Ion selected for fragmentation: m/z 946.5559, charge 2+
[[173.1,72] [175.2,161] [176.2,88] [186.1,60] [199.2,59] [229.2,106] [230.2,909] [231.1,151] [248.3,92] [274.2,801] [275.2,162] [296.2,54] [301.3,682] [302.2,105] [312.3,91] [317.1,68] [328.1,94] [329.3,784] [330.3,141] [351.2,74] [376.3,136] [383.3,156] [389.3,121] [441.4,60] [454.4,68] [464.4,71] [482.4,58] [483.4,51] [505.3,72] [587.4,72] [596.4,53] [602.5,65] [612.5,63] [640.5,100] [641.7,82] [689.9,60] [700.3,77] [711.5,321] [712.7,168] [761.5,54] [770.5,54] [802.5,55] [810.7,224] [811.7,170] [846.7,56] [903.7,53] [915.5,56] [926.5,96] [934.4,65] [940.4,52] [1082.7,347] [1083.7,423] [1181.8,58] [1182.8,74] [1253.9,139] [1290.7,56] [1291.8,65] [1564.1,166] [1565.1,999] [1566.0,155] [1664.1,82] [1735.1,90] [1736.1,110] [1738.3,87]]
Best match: [+229.1629]-VPTLAVPAISLPDDVR
ID confidence: 99%
Competing matches: none found
Mods: a TMT 6/10/11-plex tag on the N-terminus
Error: -0.5 ppm
Protein: DNA (cytosine-5)-methyltransferase 1 (DNMT1, P26358)
Protein positions: 10-25
Measured neutral mass: 1891.097 Da
Annotated peaks:
[[173.1,72] [?] [175.2,161] [y_1] [176.2,88] [?] [186.1,60] [?] [199.2,59] [?] [229.2,106] [?] [230.2,909] [?] [231.1,151] [?] [248.3,92] [?] [274.2,801] [y_2] [275.2,162] [?] [296.2,54] [?] [301.3,682] [a_1] [302.2,105] [?] [312.3,91] [?] [317.1,68] [?] [328.1,94] [?] [329.3,784] [b_1] [330.3,141] [?] [351.2,74] [?] [376.3,136] [?] [383.3,156] [?] [389.3,121] [y_3] [441.4,60] [?] [454.4,68] [?] [464.4,71] [?] [482.4,58] [?] [483.4,51] [?] [505.3,72] [?] [587.4,72] [?] [596.4,53] [?] [602.5,65] [?] [612.5,63] [a_4] [640.5,100] [b_4] [641.7,82] [?] [689.9,60] [?] [700.3,77] [?] [711.5,321] [b_5] [712.7,168] [b_5 isotope] [761.5,54] [?] [770.5,54] [?] [802.5,55] [?] [810.7,224] [b_6] [811.7,170] [?] [846.7,56] [?] [903.7,53] [?] [915.5,56] [?] [926.5,96] [?] [934.4,65] [?] [940.4,52] [?] [1082.7,347] [y_10] [1083.7,423] [?] [1181.8,58] [y_11] [1182.8,74] [?] [1253.9,139] [?] [1290.7,56] [?] [1291.8,65] [b_11] [1564.1,166] [y_15] [1565.1,999] [?] [1566.0,155] [?] [1664.1,82] [?] [1735.1,90] [?] [1736.1,110] [?] [1738.3,87] [?]]

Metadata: organism=Homo sapiens. The proteins were cleaved with trypsin. Note that the data were acquired on Orbitrap Fusion with HCD fragmentation. MS2 resolution: low (0.5 m/z tolerance).